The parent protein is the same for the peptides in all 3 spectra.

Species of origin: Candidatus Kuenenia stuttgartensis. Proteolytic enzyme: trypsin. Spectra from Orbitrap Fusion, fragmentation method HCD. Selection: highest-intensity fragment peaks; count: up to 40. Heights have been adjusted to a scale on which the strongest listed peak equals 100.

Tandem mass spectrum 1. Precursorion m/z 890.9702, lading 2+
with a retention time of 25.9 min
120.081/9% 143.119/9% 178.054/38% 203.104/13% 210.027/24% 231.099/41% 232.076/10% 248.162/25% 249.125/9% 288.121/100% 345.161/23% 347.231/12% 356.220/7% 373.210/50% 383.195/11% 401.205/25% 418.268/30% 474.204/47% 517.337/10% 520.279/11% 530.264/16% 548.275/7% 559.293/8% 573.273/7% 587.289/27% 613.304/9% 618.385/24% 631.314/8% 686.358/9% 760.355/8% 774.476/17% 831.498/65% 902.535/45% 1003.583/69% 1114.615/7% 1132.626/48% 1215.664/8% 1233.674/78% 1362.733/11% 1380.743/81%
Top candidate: TEGIFTETAGGVTVAVTK
Estimated confidence: 0.99
Peak identities:
120.081/9%[imm(F)] 143.119/9%[n/a] 178.054/38%[n/a] 203.104/13%[a2] 210.027/24%[n/a] 231.099/41%[b2] 232.076/10%[n/a] 248.162/25%[y2] 249.125/9%[FT internal] 288.121/100%[b3] 345.161/23%[n/a] 347.231/12%[y3] 356.220/7%[n/a] 373.210/50%[a4] 383.195/11%[b4-H2O] 401.205/25%[b4] 418.268/30%[y4] 474.204/47%[n/a] 517.337/10%[y5] 520.279/11%[a5] 530.264/16%[b5-H2O] 548.275/7%[b5] 559.293/8%[n/a] 573.273/7%[n/a] 587.289/27%[n/a] 613.304/9%[n/a] 618.385/24%[y6] 631.314/8%[b6-H2O] 686.358/9%[n/a] 760.355/8%[b7-H2O] 774.476/17%[y8] 831.498/65%[y9] 902.535/45%[y10] 1003.583/69%[y11] 1114.615/7%[y12-H2O] 1132.626/48%[y12] 1215.664/8%[y13-H2O] 1233.674/78%[y13] 1362.733/11%[y14-H2O] 1380.743/81%[y14]

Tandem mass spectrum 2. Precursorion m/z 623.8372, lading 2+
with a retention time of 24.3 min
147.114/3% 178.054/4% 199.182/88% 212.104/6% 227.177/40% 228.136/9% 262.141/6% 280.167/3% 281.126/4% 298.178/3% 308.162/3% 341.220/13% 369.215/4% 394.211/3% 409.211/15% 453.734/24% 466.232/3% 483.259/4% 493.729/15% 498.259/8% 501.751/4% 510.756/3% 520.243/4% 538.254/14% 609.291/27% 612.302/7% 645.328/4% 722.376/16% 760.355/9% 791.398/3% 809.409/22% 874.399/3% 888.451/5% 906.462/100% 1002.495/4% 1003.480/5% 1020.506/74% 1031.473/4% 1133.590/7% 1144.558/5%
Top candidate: IINPSLAEFDK
Estimated confidence: 0.99
Peak identities:
147.114/3%[y1] 178.054/4%[n/a] 199.182/88%[a2] 212.104/6%[NP internal] 227.177/40%[b2] 228.136/9%[IN internal] 262.141/6%[y2] 280.167/3%[PSL-H2O internal] 281.126/4%[n/a] 298.178/3%[PSL internal] 308.162/3%[n/a] 341.220/13%[b3] 369.215/4%[PSLA internal] 394.211/3%[n/a] 409.211/15%[y3] 453.734/24%[y8(2+)] 466.232/3%[n/a] 483.259/4%[n/a] 493.729/15%[n/a] 498.259/8%[PSLAE internal] 501.751/4%[y9-H2O(2+)] 510.756/3%[y9(2+)] 520.243/4%[y4-H2O] 538.254/14%[y4] 609.291/27%[y5] 612.302/7%[n/a] 645.328/4%[PSLAEF internal] 722.376/16%[y6] 760.355/9%[n/a] 791.398/3%[y7-H2O] 809.409/22%[y7] 874.399/3%[n/a] 888.451/5%[y8-H2O] 906.462/100%[y8] 1002.495/4%[y9-H2O] 1003.480/5%[y9-NH3] 1020.506/74%[y9] 1031.473/4%[n/a] 1133.590/7%[y10] 1144.558/5%[n/a]

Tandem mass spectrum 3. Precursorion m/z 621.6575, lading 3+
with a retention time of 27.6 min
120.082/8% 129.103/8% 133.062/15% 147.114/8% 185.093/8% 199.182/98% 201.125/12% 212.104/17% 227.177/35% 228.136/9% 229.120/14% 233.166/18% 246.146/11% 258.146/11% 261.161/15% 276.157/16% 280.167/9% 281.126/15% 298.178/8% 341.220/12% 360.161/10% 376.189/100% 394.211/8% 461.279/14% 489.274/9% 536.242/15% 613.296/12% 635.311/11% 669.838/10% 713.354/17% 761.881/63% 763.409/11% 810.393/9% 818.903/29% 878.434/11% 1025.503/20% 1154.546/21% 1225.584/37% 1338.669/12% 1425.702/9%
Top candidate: IINPSLAEFDKVMEEK
Estimated confidence: 0.99
Peak identities:
120.082/8%[imm(F)] 129.103/8%[y1-H2O] 133.062/15%[n/a] 147.114/8%[y1] 185.093/8%[PS internal] 199.182/98%[a2] 201.125/12%[SL internal] 212.104/17%[NP internal] 227.177/35%[b2] 228.136/9%[IN internal] 229.120/14%[n/a] 233.166/18%[n/a] 246.146/11%[n/a] 258.146/11%[y2-H2O] 261.161/15%[n/a] 276.157/16%[y2] 280.167/9%[PSL-H2O internal] 281.126/15%[n/a] 298.178/8%[PSL internal] 341.220/12%[b3] 360.161/10%[VME internal] 376.189/100%[n/a] 394.211/8%[n/a] 461.279/14%[n/a] 489.274/9%[n/a] 536.242/15%[y4] 613.296/12%[y10(2+)] 635.311/11%[y5] 669.838/10%[y11(2+)] 713.354/17%[y12(2+)] 761.881/63%[y13(2+)] 763.409/11%[y6] 810.393/9%[y14-NH3(2+)] 818.903/29%[y14(2+)] 878.434/11%[y7] 1025.503/20%[y8] 1154.546/21%[y9] 1225.584/37%[y10] 1338.669/12%[y11] 1425.702/9%[y12]

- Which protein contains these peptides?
  Threonine synthase (thrC, Q1PUL7, Kuenenia stuttgartiensis).

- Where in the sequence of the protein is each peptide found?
  TEGIFTETAGGVTVAVTK (347-364), IINPSLAEFDK (402-412), IINPSLAEFDKVMEEK (402-417).

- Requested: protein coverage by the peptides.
  8% of the protein: 34 of 422 residues.